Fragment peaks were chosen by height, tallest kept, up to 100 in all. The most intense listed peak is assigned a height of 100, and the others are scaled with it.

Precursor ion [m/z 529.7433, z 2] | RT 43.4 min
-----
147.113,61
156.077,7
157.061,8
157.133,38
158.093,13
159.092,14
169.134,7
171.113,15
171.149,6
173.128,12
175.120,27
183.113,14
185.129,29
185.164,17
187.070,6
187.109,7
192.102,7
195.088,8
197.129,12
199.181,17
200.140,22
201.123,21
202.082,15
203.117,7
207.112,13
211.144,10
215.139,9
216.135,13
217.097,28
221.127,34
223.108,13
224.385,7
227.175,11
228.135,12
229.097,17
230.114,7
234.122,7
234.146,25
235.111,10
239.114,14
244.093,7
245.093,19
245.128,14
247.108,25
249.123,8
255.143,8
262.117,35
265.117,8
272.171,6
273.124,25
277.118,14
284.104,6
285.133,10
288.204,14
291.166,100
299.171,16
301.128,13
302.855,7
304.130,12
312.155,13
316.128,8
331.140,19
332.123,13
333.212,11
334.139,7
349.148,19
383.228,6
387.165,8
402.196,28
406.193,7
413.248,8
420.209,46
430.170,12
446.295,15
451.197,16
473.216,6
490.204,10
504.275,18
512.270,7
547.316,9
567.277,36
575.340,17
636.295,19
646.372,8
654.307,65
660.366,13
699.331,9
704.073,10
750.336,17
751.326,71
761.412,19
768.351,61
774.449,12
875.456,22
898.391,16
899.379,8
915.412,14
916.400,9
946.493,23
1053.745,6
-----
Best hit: (ac)-TFNSFEGSK - 0.99
Modifications: acetylation on the N-terminus; Theoretical neutral mass: 1057.4716 Da; Bonds covered: 8 of 8; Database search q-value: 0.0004; Organism: Homo sapiens; Observed mass: 1057.472 Da; Order taken from the database: none
Annotation: y1 (147.113) | y2-18 (216.135) | y2 (234.146) | b2-18 (273.124) | y3 (291.166) | internal-FEG-18 (316.128) | internal-FNS-18 (331.140) | internal-FEG (334.139) | internal-FNS (349.148) | b3-18 (387.165) | y4-18 (402.196) | y4 (420.209) | y5 (567.277) | y6-18 (636.295) | y6 (654.307) | y7-18 (750.336) | y7-17 (751.326) | y7 (768.351) | y8-17 (898.391) | y8 (915.412)

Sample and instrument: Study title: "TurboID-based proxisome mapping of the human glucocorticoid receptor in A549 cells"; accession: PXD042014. Sampled organism(s): Homo sapiens. The digesting enzyme was trypsin. Instrument: Q Exactive HF (fragmentation by HCD).